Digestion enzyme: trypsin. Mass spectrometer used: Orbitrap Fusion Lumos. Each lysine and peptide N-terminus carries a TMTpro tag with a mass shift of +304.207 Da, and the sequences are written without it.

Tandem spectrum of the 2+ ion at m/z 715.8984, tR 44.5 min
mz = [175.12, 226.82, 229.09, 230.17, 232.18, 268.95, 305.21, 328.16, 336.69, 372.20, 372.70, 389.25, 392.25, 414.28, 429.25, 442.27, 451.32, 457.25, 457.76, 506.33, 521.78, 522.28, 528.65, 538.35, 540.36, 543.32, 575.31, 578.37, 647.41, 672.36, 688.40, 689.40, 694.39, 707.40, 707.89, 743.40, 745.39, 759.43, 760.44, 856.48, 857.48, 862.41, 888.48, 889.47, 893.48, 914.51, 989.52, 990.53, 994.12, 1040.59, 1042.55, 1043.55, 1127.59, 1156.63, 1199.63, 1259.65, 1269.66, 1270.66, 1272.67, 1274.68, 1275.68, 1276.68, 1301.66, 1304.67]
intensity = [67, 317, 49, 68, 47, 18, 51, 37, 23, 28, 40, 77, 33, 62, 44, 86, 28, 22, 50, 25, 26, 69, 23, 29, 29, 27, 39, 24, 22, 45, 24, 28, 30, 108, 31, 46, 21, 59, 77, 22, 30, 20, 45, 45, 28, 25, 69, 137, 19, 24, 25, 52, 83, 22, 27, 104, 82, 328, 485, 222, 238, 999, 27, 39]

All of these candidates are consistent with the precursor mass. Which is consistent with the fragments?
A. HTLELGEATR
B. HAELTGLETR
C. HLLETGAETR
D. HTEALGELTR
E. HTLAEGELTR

D, sequence HTEALGELTR. Matches (b and y ions) = 5 for A, 6 for B, 3 for C, 15 for D and 11 for E.

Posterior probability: 99%
Fragment assignments:
* 442.27 = b1
* 389.25 = y3
* 989.52 = y9
* 175.12 = y1
* 414.28 = a1
* 759.43 = y7
* 305.21 = tag ion
* 743.40 = b4
* 888.48 = y8
* 889.47 = y8+i
* 672.36 = b3
* 575.31 = y5
* 543.32 = b2
* 521.78 = b7²⁺
* 1042.55 = b7
* 688.40 = y6
* 856.48 = b5
* 457.25 = b6²⁺